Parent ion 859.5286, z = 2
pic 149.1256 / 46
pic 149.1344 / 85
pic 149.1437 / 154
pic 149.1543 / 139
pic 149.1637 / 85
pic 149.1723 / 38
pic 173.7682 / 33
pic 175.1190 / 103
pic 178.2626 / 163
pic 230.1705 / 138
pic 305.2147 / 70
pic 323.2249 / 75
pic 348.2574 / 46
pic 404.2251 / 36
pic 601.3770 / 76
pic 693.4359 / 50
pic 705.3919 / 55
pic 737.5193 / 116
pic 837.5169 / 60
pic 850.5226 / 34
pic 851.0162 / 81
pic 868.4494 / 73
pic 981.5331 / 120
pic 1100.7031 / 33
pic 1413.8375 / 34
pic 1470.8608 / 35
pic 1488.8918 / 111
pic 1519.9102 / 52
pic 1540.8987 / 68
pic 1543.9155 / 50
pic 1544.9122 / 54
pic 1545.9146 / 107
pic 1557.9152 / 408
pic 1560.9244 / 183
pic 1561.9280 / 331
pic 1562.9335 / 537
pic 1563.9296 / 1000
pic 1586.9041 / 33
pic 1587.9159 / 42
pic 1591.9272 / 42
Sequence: [TMTpro]-K[TMTpro]IYSTLAGTR (0.99)
PTMs: a TMTpro tag on the N-terminus and a TMTpro tag on K1; Calculated mass: 1717.0384 Da; Mass error: +2.5 ppm; Cleavages seen: 8 of 9; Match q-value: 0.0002; Protein's organism: Mus musculus; Measured neutral mass: 1717.043 Da; Order not fixed by the main ion series: G8-T9
Annotated peaks:
pic 149.1256 / 46 [n/a]
pic 149.1344 / 85 [n/a]
pic 149.1437 / 154 [n/a]
pic 149.1543 / 139 [n/a]
pic 149.1637 / 85 [n/a]
pic 149.1723 / 38 [n/a]
pic 173.7682 / 33 [n/a]
pic 175.1190 / 103 [y1]
pic 178.2626 / 163 [n/a]
pic 230.1705 / 138 [n/a]
pic 305.2147 / 70 [intact tag]
pic 323.2249 / 75 [n/a]
pic 348.2574 / 46 [n/a]
pic 404.2251 / 36 [y4]
pic 601.3770 / 76 [b5++]
pic 693.4359 / 50 [b7++]
pic 705.3919 / 55 [y7]
pic 737.5193 / 116 [b1]
pic 837.5169 / 60 [n/a]
pic 850.5226 / 34 [precursor-H2O++]
pic 851.0162 / 81 [precursor-NH3++]
pic 868.4494 / 73 [y8]
pic 981.5331 / 120 [y9]
pic 1100.7031 / 33 [b4]
pic 1413.8375 / 34 [n/a]
pic 1470.8608 / 35 [n/a]
pic 1488.8918 / 111 [n/a]
pic 1519.9102 / 52 [n/a]
pic 1540.8987 / 68 [n/a]
pic 1543.9155 / 50 [b9]
pic 1544.9122 / 54 [b9 isotope]
pic 1545.9146 / 107 [n/a]
pic 1557.9152 / 408 [n/a]
pic 1560.9244 / 183 [n/a]
pic 1561.9280 / 331 [n/a]
pic 1562.9335 / 537 [n/a]
pic 1563.9296 / 1000 [n/a]
pic 1586.9041 / 33 [n/a]
pic 1587.9159 / 42 [n/a]
pic 1591.9272 / 42 [n/a]

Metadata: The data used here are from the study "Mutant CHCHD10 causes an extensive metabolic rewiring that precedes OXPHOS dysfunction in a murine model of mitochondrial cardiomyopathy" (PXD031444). The sample analysed here came from Mus musculus. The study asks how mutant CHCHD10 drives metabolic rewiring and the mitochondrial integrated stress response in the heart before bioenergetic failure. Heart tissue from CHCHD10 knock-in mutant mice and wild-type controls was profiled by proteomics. Experimental condition: material: heart. Proteins were proteolysed with trypsin. Fragment spectra were generated by HCD and measured on Orbitrap Fusion Lumos.